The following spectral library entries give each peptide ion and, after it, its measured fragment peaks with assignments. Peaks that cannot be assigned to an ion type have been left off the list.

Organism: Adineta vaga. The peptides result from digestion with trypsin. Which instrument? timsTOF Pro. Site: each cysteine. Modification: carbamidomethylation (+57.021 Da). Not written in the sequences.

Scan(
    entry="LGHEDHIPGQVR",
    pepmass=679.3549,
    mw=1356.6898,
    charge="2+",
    mass_to_charge=[308.171, 382.208, 459.265, 533.764, 552.240, 556.321, 594.299, 661.302, 669.412, 670.355, 670.844, 671.289, 689.299, 774.386, 802.383, 806.467, 921.492, 1050.537],
    relInt=[46, 11, 8, 10, 56, 100, 39, 49, 16, 21, 32, 8, 32, 11, 29, 19, 43, 8],
    label=["b3", "internal PGQV", "y4", "b10-H2O^2", "b5", "y5", "y10^2", "a6", "y6", "parent-H2O^2", "parent-NH3^2", "b6-H2O", "b6", "a7", "b7", "y7", "y8", "y9"]
)
How sure: near certain, 99%

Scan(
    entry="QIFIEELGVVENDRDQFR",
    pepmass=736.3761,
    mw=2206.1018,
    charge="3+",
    mass_to_charge=[214.156, 242.149, 361.188, 371.209, 372.197, 374.243, 389.219, 450.248, 475.727, 484.291, 485.274, 540.250, 548.254, 565.278, 589.778, 630.306, 655.997, 704.351, 721.377, 724.374, 730.371, 844.402, 853.410, 870.447, 900.951, 909.952, 933.419, 974.979, 983.487, 1040.027, 1040.523, 1062.465],
    relInt=[3, 5, 2, 11, 17, 3, 15, 13, 5, 3, 7, 4, 2, 2, 9, 4, 3, 2, 9, 2, 66, 8, 92, 3, 4, 48, 2, 4, 100, 5, 11, 3],
    label=["a2", "b2", "y5^2", "b3-H2O", "b3-NH3", "internal IFI", "b3", "y3", "y7^2", "b4-H2O", "b4-NH3", "y8^2", "y4-NH3", "y4", "y9^2", "y10-H2O^2", "y16^3", "y5-NH3", "y5", "y12^2", "parent-H2O^3", "y14-H2O^2", "y14^2", "b15-H2O^2", "y15-H2O^2", "y15^2", "y7-NH3", "y16-NH3^2", "y16^2", "y17^2", "y17^2 13C", "y8-NH3"]
)
How sure: near certain, 99%